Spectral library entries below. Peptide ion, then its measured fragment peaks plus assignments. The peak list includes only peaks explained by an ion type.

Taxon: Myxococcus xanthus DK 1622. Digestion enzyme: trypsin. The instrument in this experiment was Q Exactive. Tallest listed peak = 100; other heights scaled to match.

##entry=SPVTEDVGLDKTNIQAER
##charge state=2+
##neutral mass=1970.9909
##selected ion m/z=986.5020
157.097=18.2 a2
169.133=4.7 int PV-CO
175.119=25.8 y1
185.092=29.7 b2
197.127=4.4 int PV
266.150=15.9 b3-H2O
280.166=8.5 int PVT-H2O
284.160=31.2 b3
298.176=7.7 int PVT
304.159=6.0 y2
346.124=9.6 int TED
367.197=14.5 b4-H2O
375.199=15.3 y3
385.208=22.7 b4
445.189=4.0 int VTED
496.240=15.2 b5-H2O
503.258=17.8 y4
514.256=8.5 b5
542.247=11.2 int PVTED
611.266=8.9 b6-H2O
616.336=6.6 y5
622.827=4.5 y11 2+
629.277=41.7 b6
672.367=11.8 y12 2+
700.350=9.2 a7
710.334=9.4 b7-H2O
728.346=15.8 b7
729.880=9.2 y13 2+
730.384=18.1 y6
767.350=4.5 b8-H2O
785.365=7.1 b8
794.402=7.3 y14 2+
831.434=25.7 y7
844.926=33.0 y15 2+
894.458=11.3 y16 2+
942.987=12.2 y17 2+
959.524=41.8 y8
977.495=23.5 prec-H2O 2+
1074.552=38.1 y9
1187.635=16.8 y10
1244.659=100.0 y11
1343.726=35.7 y12
1458.751=30.9 y13
1469.743=5.4 b14
1587.801=19.4 y14
1597.794=2.5 b15
1688.855=24.1 y15
1787.906=7.4 y16
END
Confidence in the match: near certain

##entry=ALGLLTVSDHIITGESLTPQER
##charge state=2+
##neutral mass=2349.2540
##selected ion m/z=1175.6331
175.119=31.0 y1
185.129=8.5 b2
242.150=38.6 b3
284.197=12.6 int LGL
327.239=30.8 a4
355.234=42.3 b4
440.323=7.8 a5
468.321=11.3 b5
512.244=15.6 y4-NH3
529.273=86.4 y4
551.359=15.2 b6-H2O
569.364=13.7 b6
630.322=26.3 y5
650.421=18.0 b7-H2O
668.440=4.3 b7
740.892=4.7 y13 2+
830.435=35.3 y7
870.493=8.3 b9
891.452=4.9 y16 2+
941.983=11.5 y17 2+
942.478=16.9 y17 2+ 13C
959.478=8.1 y8
979.557=11.7 a10
998.523=12.8 y18 2+
1007.554=43.3 b10
1016.500=42.8 y9
1083.581=16.3 y20 2+
1092.646=9.1 a11
1117.551=65.6 y10
1120.639=36.4 b11
1166.638=31.8 prec-H2O 2+
1230.633=100.0 y11
1233.719=24.5 b12
1316.753=8.9 b13-H2O
1334.769=9.8 b13
1343.723=40.7 y12
1480.775=47.5 y13
1520.826=10.3 b15
1595.796=26.9 y14
1682.837=75.9 y15
1702.925=4.4 b17-H2O
1781.899=27.3 y16
1803.988=12.0 b18-H2O
1822.016=14.4 b18
1882.950=31.2 y17
1996.027=13.6 y18
END
Confidence in the match: near certain